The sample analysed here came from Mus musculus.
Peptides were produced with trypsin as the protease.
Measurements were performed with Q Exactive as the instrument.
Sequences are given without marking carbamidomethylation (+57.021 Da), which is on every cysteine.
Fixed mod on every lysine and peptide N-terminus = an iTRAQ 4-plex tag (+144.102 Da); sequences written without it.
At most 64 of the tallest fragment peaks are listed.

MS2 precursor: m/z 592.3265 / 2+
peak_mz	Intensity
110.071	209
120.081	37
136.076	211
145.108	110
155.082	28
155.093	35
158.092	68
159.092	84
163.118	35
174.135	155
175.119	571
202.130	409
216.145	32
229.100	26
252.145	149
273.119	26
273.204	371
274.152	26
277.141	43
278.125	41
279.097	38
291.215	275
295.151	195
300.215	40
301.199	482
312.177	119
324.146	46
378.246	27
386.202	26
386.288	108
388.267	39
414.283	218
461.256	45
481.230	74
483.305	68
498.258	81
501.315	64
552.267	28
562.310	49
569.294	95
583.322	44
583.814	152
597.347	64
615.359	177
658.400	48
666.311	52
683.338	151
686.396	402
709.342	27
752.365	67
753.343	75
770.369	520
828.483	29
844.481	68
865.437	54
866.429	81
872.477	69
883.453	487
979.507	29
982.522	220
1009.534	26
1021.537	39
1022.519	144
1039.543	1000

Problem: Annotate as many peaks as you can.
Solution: y1 175.119, y2 312.177, y3 498.258, y4 569.294, y5 683.338, y6 770.369, y7 883.453, y8 982.522, b1 202.130, b2 301.199, b3 414.283, b4 501.315, b5 615.359, b6 686.396, b7 872.477, b8 1009.534, y1-NH3 158.092, y2-NH3 295.151, y3-NH3 481.230, y4-NH3 552.267, y5-NH3 666.311, y6-H2O 752.365, y6-NH3 753.343, y7-H2O 865.437, y7-NH3 866.429, b4-H2O 483.305, b5-H2O 597.347, a1 174.135, a2 273.204, a3 386.288, a6 658.400, a7 844.481, p-H2O++ 583.322, p-NH3++ 583.814, int SNA 273.119, int WH 324.146, int LSNA 386.202, immonium H 110.071, immonium W 159.092, cleaved tag 145.108

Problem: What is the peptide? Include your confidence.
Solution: GVLSNAWHR (high, 99%)

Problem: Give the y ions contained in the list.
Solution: y1, y2, y3, y4, y5, y6, y7 and y8.

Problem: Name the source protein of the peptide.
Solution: Sulfite oxidase, mitochondrial (Suox, Q8R086), residues 531 to 539.

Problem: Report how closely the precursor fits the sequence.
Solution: theoretical_mz=592.3263; error=+0.4 ppm.